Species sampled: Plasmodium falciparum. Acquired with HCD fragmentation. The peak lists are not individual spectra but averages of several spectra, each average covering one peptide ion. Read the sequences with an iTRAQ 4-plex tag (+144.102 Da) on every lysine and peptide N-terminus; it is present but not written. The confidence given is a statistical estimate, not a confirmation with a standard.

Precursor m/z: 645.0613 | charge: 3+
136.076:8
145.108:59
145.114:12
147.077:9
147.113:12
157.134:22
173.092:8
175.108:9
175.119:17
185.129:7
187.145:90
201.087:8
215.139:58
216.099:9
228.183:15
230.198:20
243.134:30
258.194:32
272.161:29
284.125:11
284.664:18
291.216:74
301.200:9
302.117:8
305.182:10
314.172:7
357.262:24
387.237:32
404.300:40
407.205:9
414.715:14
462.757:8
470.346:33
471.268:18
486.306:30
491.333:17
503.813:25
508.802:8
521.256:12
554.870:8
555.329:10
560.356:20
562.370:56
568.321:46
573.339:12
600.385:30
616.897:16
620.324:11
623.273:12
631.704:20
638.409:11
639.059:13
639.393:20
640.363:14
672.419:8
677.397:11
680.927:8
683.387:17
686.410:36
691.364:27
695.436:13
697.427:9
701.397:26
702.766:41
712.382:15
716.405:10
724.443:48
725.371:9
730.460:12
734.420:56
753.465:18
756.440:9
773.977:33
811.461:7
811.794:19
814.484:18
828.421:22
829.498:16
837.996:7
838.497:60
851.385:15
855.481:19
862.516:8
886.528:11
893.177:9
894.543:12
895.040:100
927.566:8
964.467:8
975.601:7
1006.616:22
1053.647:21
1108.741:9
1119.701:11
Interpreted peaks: y1 291.216 | y2 404.300 | y3 491.333 | y4 562.370 | y5 677.397 | y6 734.420 | y7 1006.616 | y7(2+) 503.813 | y8 1119.701 | y8(2+) 560.356 | y9(2+) 616.897 | y10(2+) 680.927 | y11(2+) 724.443 | y12(2+) 773.977 | y13(2+) 838.497 | b1 258.194 | b2 387.237 | b3 486.306 | b4 573.339 | b5 701.397 | b6 814.484 | b7 927.566 | b8(2+) 600.385 | b10(2+) 686.410 | y6-18 716.405 | y10-17(2+) 672.419 | y13-18(2+) 829.498 | b4-18 555.329 | b5-18 683.387 | b12-18(2+) 756.440 | a1 230.198 | parent-18(3+) 639.059 | parent-17(3+) 639.393 | internal SQ 216.099 | internal ASL 272.161 | whole tag 145.108
Likeliest peptide: IEVSQLLKGDASLK 0.99
Theoretical neutral mass: 1932.1621 Da; Bond coverage: 13 of 13; Residues whose order the peaks leave open: none